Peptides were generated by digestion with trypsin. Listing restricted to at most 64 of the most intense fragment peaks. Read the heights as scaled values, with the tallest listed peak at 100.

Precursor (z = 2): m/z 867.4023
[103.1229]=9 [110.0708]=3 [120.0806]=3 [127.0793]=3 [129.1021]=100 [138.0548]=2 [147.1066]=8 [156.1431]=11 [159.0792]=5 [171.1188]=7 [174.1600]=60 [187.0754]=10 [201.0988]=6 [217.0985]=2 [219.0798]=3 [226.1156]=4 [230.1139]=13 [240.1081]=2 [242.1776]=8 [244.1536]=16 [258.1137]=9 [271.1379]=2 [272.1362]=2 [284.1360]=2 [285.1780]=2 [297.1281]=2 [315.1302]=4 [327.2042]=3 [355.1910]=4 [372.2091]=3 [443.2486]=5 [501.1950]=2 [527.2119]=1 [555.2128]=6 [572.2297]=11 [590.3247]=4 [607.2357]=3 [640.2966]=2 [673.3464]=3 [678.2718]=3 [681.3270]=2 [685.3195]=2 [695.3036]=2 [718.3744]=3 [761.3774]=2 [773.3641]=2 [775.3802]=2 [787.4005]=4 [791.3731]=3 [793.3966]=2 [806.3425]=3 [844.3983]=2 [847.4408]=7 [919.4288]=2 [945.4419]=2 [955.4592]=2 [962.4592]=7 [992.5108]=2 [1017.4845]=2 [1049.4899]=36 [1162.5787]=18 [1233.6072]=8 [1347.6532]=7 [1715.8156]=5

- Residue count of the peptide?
  Peptide length = 16 residues.

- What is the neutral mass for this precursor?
  1732.790 Da, from (m/z − 1.00728) × 2.

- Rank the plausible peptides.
  DAAENAISDEQFAQPK (99%)

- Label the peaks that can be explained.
  y5+	590.3247
y6+	718.3744
y7+	847.4408
y8+	962.4592
y9+	1049.4899
y10+	1162.5787
y11+	1233.6072
y12+	1347.6532
b5+	501.1950
b6+	572.2297
b7+	685.3195
y1-H2O+	129.1021
y3-NH3+	355.1910
y8-NH3+	945.4419
b6-NH3+	555.2128
a2+	159.0792
a3+	230.1139
AEN internal	315.1302
immonium F	120.0806

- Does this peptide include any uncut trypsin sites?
  No missed cleavages.

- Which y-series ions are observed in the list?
  y5, y6, y7, y8, y9, y10, y11 and y12.

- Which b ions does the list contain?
  b5, b6 and b7.